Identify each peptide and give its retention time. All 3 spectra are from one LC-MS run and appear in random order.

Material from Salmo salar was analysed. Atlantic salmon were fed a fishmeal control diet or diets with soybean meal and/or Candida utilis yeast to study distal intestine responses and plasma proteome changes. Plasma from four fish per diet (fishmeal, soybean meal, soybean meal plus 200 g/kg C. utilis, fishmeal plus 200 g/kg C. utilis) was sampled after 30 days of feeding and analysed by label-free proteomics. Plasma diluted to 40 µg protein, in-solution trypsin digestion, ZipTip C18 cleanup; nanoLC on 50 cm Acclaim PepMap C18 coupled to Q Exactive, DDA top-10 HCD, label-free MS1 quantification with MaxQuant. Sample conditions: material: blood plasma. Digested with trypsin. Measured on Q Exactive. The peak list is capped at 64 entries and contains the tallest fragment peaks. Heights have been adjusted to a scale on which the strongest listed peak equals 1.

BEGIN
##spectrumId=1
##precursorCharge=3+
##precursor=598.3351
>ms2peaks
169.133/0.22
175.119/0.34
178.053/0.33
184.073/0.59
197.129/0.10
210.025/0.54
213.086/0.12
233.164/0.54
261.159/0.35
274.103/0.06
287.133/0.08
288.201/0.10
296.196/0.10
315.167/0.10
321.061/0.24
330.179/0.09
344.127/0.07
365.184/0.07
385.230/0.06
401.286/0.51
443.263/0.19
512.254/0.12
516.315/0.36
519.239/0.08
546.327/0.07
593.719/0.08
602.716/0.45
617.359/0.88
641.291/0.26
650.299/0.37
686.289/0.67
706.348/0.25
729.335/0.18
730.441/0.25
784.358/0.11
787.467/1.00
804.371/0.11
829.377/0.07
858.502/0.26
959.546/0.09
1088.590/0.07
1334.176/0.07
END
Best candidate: IFLSLMETAGLTDLLR
How sure: very strong
Fragment ions: 175.119 = y1, 233.164 = a2, 261.159 = b2, 288.201 = y2, 385.230 = y7-H2O++, 401.286 = y3, 443.263 = b4-H2O, 516.315 = y4, 617.359 = y5, 730.441 = y6, 787.467 = y7, 858.502 = y8, 959.546 = y9, 1088.590 = y10
RT: 145.2 min

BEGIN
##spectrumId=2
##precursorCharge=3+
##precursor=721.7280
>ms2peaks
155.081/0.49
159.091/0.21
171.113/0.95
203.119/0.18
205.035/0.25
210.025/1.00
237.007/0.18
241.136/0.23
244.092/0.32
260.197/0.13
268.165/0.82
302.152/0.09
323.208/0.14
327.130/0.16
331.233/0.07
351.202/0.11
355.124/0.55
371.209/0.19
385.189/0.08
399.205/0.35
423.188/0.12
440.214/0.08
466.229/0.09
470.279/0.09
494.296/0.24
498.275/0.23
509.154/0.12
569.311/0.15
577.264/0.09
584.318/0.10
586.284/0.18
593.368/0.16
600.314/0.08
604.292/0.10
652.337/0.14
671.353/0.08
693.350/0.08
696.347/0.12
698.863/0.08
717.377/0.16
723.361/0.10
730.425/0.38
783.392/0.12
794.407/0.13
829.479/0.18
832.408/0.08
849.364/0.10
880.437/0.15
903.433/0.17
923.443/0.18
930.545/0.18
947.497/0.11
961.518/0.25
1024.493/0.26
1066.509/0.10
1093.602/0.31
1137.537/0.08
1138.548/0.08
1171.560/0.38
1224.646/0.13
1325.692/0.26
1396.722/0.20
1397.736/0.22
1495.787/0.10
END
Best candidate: AVVPGLMVATMYTVHVYALK
How sure: very strong
Fragment ions: 171.113 = b2, 260.197 = y2, 268.165 = int PGL, 302.152 = int GLM, 331.233 = y3, 399.205 = int PGLM, 494.296 = y4, 498.275 = int PGLMV, 569.311 = int PGLMVA, 593.368 = y5, 698.863 = y12++, 730.425 = y6, 829.479 = y7, 930.545 = y8, 947.497 = y17++, 1093.602 = y9, 1224.646 = y10, 1325.692 = y11, 1396.722 = y12, 1397.736 = y12 M+1, 1495.787 = y13
RT: 119.6 min

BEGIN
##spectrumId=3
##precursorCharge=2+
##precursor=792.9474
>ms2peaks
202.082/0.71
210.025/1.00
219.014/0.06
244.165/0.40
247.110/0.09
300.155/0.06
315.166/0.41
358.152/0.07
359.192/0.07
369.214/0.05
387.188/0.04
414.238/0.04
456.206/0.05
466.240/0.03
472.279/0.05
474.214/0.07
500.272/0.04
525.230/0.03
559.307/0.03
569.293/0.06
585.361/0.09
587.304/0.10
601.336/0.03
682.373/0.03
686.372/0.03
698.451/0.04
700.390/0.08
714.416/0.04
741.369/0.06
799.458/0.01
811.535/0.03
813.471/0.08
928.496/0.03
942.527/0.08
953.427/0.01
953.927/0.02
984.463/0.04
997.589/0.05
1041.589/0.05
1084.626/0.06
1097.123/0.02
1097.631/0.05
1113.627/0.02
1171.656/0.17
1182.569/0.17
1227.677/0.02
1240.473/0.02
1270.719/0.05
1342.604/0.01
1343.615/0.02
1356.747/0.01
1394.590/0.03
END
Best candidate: SNLVSSGELILIDPK
How sure: very strong
Fragment ions: 202.082 = b2, 244.165 = y2, 300.155 = int GEL, 315.166 = b3, 359.192 = y3, 387.188 = int SGEL, 414.238 = b4, 472.279 = y4, 585.361 = y5, 698.451 = y6, 811.535 = y7, 997.589 = y9, 1084.626 = y10, 1113.627 = b11, 1171.656 = y11, 1270.719 = y12
RT: 99.8 min